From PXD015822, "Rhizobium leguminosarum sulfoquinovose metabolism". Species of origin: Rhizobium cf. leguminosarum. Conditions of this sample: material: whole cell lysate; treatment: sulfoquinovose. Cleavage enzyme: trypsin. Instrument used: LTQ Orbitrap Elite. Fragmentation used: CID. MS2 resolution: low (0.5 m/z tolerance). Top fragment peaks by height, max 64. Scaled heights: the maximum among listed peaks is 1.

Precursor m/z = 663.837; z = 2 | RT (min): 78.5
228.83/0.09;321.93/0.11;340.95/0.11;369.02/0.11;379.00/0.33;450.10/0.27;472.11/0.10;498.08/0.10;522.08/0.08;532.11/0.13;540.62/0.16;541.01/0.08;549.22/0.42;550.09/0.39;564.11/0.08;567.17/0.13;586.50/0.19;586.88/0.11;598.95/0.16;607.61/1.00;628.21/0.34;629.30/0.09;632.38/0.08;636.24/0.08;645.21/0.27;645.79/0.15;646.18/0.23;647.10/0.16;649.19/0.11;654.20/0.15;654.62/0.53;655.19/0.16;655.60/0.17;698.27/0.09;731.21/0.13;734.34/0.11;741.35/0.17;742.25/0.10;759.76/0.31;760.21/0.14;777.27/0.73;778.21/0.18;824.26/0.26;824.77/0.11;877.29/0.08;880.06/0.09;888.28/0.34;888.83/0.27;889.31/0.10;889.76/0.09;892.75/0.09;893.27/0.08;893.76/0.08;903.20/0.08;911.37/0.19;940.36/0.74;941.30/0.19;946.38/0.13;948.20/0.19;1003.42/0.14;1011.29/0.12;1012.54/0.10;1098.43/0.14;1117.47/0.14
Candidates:
1) LDSAYLDVAGFR | 99%
Modified residues: none; Chemical formula: C60H91N15O19; Share of listed intensity explained: 45%; Bonds covered: 9 of 11; Precursor neutral mass: 1325.659 Da; Stretches of unproven order: L6-D7, F11-R12
Peak labels:
321.93: y2 +FR
379.00: y3 +G
450.10: y4 +A
549.22: y5 +V
777.27: y7 +LD
940.36: y8 +Y
1011.29: y9 +A
1098.43: y10 +S
607.61: y11(2+) +D
877.29: b8
948.20: b9 +A
369.02: b4-H2O
645.21: b6-H2O
760.21: b7-H2O
522.08: a5
532.11: b5-H2O or y5-NH3
654.62: p-H2O(2+)
941.30: y8 iso1